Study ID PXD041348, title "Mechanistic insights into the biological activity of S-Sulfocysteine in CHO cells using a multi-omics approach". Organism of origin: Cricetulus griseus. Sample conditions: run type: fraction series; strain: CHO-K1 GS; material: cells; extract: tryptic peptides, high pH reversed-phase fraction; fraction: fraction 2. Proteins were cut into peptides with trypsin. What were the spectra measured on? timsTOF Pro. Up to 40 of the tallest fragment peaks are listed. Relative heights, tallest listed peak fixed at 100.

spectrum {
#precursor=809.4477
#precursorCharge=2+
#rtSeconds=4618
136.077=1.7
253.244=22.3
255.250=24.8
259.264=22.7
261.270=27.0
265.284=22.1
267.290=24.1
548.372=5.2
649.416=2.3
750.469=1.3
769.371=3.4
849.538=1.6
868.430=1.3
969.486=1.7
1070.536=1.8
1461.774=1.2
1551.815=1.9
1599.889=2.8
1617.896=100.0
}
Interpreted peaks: 136.077 = imm Y, 548.372 = y2, 649.416 = y3, 750.469 = y4, 769.371 = b4, 849.538 = y5, 868.430 = b5, 969.486 = b6, 1070.536 = b7, 1617.896 = prec
First choice: [TMTpro]-GEYDVTTPK[TMTpro]
Assignment confidence: high
Mods: a TMTpro tag on the N-terminus and a TMTpro tag on K9 | Elemental formula: C60[13C]14H118N12[15N]4O23 | Precursor error: -6.1 ppm | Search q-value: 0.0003 | Observed mass: 1616.881 Da | Order not shown by the fragments: G1-D4, P8-K9